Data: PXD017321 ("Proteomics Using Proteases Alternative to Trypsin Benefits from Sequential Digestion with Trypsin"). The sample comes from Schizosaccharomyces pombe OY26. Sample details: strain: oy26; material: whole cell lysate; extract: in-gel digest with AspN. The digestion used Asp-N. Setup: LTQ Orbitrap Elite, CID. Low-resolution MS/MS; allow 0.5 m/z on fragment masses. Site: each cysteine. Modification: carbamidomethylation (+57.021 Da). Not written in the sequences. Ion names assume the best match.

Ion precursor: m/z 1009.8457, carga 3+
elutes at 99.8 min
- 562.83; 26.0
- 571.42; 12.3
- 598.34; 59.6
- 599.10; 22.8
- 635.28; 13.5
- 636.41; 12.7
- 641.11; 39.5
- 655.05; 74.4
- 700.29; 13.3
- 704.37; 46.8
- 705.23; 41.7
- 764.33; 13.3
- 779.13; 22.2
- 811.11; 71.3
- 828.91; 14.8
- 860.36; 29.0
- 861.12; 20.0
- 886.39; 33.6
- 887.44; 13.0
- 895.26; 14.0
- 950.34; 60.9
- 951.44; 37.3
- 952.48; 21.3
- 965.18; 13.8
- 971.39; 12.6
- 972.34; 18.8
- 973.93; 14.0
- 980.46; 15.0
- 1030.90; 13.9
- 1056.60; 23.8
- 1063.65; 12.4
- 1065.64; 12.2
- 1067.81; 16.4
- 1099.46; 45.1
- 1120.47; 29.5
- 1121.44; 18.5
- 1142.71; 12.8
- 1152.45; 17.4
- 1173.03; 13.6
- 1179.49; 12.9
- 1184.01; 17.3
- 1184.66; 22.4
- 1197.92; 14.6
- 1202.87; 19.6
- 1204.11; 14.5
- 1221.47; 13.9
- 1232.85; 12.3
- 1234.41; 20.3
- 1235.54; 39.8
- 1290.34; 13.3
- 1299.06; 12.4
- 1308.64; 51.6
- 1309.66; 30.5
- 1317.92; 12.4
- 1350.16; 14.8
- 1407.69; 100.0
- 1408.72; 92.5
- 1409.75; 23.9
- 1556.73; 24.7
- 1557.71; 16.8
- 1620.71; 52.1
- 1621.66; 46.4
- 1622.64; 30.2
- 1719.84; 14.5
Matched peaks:
635.28: y5
764.33: y6
950.34: y7
1120.47: y9
1221.47: y10
1620.71: y15
811.11: y15^2
1099.46: y20^2
1184.01: y22^2
1299.06: y24^2
1350.16: y25^2
562.83: b10^2
598.34: b11^2
1407.69: b13
704.37: b13^2
1232.85: b24^2
700.29: b7-H2O
973.93: b20-H2O^2
655.05: b12^2 or y11^2
860.36: y16^2 or b17^2
1308.64: b12 or y11
1719.84: b17 or y16
951.44: y7+i
1121.44: y9+i
1408.72: b13+i
1621.66: y15+i
Top hit: DLTTETGIHRAIVPSGASTGIWEALEM[+15.9949]R
Match probability: 99%
Other possibilities: none
Modified residues: oxidation on M27
Elemental formula: C130H211N37O44S
Theoretical neutral mass: 3026.5131 Da
Taxon: Schizosaccharomyces pombe
Precursor neutral mass: 3026.515 Da